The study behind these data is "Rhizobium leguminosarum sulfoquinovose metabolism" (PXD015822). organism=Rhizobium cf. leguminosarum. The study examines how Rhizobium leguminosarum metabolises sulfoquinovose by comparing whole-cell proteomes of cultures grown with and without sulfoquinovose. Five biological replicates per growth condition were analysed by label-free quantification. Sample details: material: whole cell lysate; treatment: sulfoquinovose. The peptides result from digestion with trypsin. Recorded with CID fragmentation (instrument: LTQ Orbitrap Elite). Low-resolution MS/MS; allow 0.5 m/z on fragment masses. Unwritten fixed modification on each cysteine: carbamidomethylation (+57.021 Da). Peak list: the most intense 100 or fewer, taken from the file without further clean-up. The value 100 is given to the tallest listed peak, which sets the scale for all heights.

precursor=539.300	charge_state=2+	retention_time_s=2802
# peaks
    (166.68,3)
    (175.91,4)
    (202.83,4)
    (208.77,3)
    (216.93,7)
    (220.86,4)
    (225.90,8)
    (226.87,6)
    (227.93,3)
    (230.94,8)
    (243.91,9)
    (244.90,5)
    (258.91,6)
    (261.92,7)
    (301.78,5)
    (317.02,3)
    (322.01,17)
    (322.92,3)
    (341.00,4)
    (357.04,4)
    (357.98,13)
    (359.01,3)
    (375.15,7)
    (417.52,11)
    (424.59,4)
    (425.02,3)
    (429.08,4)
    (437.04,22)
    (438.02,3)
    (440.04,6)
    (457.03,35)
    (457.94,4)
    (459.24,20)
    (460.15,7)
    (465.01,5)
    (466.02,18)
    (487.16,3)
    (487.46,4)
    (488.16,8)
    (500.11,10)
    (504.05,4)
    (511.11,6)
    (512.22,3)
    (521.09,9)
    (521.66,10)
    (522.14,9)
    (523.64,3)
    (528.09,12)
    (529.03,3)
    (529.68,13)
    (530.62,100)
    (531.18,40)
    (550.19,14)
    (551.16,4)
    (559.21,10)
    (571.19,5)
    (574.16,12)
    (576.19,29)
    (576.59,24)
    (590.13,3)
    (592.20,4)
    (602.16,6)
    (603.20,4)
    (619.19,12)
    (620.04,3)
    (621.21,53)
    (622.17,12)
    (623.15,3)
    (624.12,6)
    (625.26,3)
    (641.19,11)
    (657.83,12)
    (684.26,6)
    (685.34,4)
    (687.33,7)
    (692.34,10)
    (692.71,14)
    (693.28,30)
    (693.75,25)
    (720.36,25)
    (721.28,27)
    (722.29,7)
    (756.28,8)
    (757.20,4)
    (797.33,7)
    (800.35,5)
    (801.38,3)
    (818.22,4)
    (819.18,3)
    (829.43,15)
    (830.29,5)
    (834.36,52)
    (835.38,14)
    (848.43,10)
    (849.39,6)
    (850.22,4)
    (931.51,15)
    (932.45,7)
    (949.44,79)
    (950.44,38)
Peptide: KDLFDAAGLK
Conf.: secure
Calculated monoisotopic mass: 1076.5866 Da
Bonds covered: 6 of 9
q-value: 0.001
Neutral mass: 1076.585 Da
Order taken from the database: A6-L9
Ion assignments:
530.62 → parent-H2O²⁺
949.44 → y(9)
834.36 → y(8)
531.18 → parent-NH3²⁺
950.44 → y(9) 13C
721.28 → y(7)
459.24 → y(5)
931.51 → b(9)
835.38 → y(8) 13C
574.16 → y(6)
619.19 → b(5)
243.91 → b(2)
460.15 → y(5) 13C
722.29 → y(7) 13C
602.16 → b(5)-NH3
800.35 → b(8)-H2O
357.04 → b(3)
487.16 → b(4)-NH3
620.04 → b(5) 13C